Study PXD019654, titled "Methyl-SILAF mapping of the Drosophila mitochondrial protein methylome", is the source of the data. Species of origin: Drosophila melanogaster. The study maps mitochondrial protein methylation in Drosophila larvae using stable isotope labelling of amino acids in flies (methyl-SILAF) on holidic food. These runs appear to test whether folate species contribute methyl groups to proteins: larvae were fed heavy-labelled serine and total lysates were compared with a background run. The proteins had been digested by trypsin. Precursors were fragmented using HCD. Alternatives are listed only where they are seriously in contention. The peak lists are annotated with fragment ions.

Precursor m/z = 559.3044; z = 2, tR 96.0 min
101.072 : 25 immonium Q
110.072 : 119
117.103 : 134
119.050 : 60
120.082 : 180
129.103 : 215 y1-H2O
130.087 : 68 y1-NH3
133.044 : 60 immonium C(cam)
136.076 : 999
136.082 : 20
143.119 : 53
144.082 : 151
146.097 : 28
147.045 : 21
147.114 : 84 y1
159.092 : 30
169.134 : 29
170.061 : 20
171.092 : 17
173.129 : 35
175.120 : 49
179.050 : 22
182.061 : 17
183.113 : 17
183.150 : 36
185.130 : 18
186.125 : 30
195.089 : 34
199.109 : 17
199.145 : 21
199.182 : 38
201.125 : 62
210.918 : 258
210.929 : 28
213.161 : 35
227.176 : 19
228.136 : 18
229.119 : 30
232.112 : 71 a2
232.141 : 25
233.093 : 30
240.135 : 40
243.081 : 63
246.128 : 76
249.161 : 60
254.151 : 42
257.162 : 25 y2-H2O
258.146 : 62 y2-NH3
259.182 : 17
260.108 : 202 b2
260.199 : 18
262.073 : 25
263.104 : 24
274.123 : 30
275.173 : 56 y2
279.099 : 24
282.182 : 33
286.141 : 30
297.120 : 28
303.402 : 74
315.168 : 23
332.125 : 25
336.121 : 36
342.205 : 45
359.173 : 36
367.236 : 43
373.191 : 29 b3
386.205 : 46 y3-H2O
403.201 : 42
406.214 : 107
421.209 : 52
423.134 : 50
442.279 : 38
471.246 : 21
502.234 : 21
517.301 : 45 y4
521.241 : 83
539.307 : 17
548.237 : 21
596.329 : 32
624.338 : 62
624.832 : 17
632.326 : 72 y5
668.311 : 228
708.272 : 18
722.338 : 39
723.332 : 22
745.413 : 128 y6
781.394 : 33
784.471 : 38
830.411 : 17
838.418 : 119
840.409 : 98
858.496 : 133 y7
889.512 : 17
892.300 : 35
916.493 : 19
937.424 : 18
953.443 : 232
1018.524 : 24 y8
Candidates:
  VC[Carbamidomethyl]ILDIEQK | high
Mods: carbamidomethylation on C2
Calculated mass: 1116.5849 Da
Precursor mass error: +8.4 ppm
Intensity explained: 21%
Bonds covered: 7 of 8
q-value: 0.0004
Protein match: Guanylate kinase (oya, Q9VTB3)
Protein positions: 128-136
Organism: Drosophila melanogaster
Observed mass: 1116.594 Da